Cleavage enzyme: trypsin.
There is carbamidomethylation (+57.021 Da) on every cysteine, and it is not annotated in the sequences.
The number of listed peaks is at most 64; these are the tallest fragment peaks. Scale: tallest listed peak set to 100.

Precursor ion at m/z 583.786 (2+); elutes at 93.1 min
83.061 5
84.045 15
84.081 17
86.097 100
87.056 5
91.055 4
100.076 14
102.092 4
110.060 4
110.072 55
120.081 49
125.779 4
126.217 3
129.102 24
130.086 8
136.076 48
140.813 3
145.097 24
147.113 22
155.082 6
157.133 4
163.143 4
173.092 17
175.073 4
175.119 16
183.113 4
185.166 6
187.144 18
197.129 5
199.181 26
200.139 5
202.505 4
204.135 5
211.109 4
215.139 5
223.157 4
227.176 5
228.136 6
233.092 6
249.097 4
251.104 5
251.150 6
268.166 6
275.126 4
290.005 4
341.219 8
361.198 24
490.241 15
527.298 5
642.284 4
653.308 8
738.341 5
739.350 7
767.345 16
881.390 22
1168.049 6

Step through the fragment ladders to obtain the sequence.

Precursor m/z 583.786, charge 2+, neutral mass 1165.557 Da.

y series, C-terminal residue first, counted from water plus a proton (19.018):
y1 175.119: +156.101 = R
y2 361.198: +186.079 = W
y3 490.241: +129.043 = E
y4 653.308: +163.067 = Y
y5 767.345: +114.037 = N
y6 881.390: +114.045 = N
MH+ minus the last y ion: 285.17 = an open gap

Result: (285.17 Da)NNYEWR, incomplete where a mass is shown.

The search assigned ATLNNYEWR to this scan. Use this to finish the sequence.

ATL accounts for the 285.17 gap (calc. 285.169).
Total: 1165.552 Da calculated, 1165.557 Da from the precursor.

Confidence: confident
Fragment matches: 86.097 [Imm-L/I], 136.076 [Imm-Y], 361.198 [y2], 145.097 [a2], 881.390 [y6], 187.144 [internal TL-28], 173.092 [b2], 767.345 [y5], 175.119 [y1], 490.241 [y3], 84.045 [Imm-E-18], 653.308 [y4], 268.166 [b3-18], 155.082 [b2-18], 228.136 [internal LN], 200.139 [internal LN-28], 87.056 [Imm-N], 197.129 [internal TL-18], 215.139 [internal TL]